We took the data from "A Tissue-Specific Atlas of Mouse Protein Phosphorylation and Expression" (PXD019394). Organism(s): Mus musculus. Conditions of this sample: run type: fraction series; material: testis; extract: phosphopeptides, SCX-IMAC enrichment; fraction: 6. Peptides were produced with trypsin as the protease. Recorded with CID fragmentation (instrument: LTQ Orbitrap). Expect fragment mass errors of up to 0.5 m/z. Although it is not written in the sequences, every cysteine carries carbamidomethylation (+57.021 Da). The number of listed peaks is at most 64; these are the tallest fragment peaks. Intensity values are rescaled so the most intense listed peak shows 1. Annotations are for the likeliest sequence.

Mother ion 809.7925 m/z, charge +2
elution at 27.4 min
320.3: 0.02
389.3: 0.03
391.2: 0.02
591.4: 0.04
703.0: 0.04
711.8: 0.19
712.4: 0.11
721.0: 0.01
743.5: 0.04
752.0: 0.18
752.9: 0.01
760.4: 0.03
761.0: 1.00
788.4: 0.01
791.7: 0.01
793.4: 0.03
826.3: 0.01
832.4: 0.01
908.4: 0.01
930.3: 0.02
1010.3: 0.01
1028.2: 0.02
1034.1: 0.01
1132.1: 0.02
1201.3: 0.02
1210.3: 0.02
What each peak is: y3 = 391.2 | y5 = 591.4 | y7 = 793.4 | b8 = 1028.2 | b3-H3PO4 = 389.3 | b8-H3PO4 = 930.3 | b10-H2O = 1210.3 | prec-H3PO4^2 = 761.0
Call: RYS(ph)GS(ph)DSDSISER (fairly confident, 95%)
Mods: phosphorylation on S3 and phosphorylation on S5
Mass error: -0.3 ppm
Bond coverage: 3 of 12
Protein match: Chromodomain-helicase-DNA-binding protein 1 (Chd1, P40201)
Taxon: Mus musculus
Stretches of unproven order: R1-D6, S7-D8, S9-I10, S11-R13